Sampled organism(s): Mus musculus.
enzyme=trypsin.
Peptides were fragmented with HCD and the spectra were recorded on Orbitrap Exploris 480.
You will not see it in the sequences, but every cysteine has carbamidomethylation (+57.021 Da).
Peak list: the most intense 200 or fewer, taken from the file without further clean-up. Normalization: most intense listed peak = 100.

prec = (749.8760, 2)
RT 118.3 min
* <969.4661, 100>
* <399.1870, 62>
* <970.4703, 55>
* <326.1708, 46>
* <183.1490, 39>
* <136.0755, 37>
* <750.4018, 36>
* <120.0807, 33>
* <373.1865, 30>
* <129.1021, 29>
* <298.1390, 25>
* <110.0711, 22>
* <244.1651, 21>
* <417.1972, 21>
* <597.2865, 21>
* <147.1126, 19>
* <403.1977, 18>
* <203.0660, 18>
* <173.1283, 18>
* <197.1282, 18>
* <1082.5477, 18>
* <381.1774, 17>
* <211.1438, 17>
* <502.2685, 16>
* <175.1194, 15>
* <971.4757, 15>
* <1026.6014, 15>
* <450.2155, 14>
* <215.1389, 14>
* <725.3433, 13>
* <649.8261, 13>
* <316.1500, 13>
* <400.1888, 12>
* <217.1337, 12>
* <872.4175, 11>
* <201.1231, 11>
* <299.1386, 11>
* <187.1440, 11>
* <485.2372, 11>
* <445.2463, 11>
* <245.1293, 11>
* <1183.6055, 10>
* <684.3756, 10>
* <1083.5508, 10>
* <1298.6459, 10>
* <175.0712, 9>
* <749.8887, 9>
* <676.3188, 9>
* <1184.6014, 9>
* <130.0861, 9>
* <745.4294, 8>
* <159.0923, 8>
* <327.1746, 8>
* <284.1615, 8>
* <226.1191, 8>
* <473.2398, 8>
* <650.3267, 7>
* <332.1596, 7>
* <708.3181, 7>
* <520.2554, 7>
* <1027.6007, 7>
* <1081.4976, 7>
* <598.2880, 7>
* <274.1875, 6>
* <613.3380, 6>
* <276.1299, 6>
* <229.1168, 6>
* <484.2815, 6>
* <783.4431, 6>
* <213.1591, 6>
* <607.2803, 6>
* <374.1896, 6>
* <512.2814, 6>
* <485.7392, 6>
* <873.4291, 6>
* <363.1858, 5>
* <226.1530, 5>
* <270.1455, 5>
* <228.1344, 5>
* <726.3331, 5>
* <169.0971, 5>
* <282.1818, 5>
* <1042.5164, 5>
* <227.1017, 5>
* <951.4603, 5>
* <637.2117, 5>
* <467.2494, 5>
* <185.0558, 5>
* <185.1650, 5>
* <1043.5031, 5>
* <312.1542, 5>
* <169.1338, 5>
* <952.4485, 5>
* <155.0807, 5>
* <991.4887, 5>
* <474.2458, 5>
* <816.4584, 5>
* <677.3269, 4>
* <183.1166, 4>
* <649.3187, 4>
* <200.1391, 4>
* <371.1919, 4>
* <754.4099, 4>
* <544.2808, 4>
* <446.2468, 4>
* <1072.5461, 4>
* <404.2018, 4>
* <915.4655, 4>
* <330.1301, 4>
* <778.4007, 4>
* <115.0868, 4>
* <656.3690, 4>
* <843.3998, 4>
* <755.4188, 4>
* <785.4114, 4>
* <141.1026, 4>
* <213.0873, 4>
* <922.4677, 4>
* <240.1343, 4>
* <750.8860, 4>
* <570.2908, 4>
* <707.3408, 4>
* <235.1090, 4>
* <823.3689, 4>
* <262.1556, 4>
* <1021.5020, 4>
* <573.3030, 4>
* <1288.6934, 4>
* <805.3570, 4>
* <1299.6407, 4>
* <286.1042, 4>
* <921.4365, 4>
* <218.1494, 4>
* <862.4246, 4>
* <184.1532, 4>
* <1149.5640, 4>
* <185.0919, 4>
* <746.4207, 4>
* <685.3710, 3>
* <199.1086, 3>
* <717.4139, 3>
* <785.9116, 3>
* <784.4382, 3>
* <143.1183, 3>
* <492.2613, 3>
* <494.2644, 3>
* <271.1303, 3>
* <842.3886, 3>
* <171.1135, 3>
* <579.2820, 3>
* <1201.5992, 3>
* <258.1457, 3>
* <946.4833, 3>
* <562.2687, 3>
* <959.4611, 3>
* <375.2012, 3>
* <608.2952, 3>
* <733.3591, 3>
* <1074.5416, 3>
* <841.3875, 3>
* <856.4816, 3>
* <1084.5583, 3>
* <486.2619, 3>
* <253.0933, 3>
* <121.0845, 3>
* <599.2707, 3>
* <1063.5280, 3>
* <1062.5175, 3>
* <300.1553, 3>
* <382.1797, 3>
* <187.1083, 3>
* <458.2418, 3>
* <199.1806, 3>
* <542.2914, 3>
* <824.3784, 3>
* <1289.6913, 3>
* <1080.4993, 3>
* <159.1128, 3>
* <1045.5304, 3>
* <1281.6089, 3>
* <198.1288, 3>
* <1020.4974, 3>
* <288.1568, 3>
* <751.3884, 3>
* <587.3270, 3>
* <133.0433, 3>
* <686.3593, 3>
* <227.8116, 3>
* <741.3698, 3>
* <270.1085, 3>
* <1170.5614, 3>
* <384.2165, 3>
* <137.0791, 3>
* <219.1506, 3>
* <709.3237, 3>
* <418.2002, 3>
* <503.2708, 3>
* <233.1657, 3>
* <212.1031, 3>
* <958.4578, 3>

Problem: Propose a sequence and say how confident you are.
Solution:
1. DSLTLPFQFSSEK (prob. 0.99)

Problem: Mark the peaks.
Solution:
mz,ion
147.1126,y1
363.1858,y3
450.2155,y4
597.2865,y5
725.3433,y6
872.4175,y7
969.4661,y8
485.2372,y8 2+
1082.5477,y9
1183.6055,y10
203.0660,b2
316.1500,b3
417.1972,b4
129.1021,y1-H2O
130.0861,y1-NH3
258.1457,y2-H2O
579.2820,y5-H2O
707.3408,y6-H2O
708.3181,y6-NH3
951.4603,y8-H2O
952.4485,y8-NH3
185.0558,b2-H2O
298.1390,b3-H2O
399.1870,b4-H2O
175.0712,a2
288.1568,a3
373.1865,internal PFQ
520.2554,internal PFQF
120.0807,imm(F)
121.0845,imm(F) isotope
374.1896,internal PFQ isotope
400.1888,b4-H2O isotope
418.2002,b4 isotope
485.7392,y8 2+ isotope
598.2880,y5 isotope
709.3237,y6-NH3 isotope
970.4703,y8 isotope
971.4757,y8 2nd isotope
1083.5508,y9 isotope
1084.5583,y9 2nd isotope
1184.6014,y10 isotope

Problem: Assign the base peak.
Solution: m/z 969.4661: y8, the last 8 residues (PFQFSSEK), charge 1+.

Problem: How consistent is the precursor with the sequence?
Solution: Expected m/z 749.8748; deviation +1.5 ppm.

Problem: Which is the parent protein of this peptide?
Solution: Elongator complex protein 5 (Elp5, Q99L85), residues 251 to 263.

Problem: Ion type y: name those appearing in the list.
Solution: y1, y3, y4, y5, y6, y7, y8, y9 and y10.